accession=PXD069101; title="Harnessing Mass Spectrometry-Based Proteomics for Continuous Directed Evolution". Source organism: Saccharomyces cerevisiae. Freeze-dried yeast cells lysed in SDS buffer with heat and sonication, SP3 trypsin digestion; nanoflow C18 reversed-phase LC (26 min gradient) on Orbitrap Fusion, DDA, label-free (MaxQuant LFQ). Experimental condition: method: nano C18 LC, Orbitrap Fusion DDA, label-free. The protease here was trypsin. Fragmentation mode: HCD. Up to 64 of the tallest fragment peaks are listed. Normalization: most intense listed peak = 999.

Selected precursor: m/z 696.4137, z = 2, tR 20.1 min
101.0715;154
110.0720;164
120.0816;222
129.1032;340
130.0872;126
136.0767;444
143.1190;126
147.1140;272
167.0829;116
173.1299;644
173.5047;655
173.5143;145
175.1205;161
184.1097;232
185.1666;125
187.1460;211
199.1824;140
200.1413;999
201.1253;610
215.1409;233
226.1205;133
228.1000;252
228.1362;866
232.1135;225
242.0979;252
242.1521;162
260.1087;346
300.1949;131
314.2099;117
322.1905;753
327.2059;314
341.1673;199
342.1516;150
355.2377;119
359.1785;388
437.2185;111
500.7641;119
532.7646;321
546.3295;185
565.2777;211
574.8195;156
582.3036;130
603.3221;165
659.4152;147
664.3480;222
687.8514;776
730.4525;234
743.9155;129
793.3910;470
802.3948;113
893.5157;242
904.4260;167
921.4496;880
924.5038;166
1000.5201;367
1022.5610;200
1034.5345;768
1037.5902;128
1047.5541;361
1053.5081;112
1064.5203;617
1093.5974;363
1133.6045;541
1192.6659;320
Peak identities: 147.1140 y1, 603.3221 y5, 924.5038 y8, 1037.5902 y9, 355.2377 b3, 129.1032 y1-H2O, 130.0872 y1-NH3, 574.8195 y10-NH3^2, 199.1824 a2, 101.0715 immonium Q, 110.0720 immonium H
First choice: LLQLALHPVEMK 0.90
Theoretical neutral mass: 1390.8006 Da | Mass error: +8.8 ppm | Share of listed intensity explained: 10% | Backbone bonds with an ion: 4 of 11 | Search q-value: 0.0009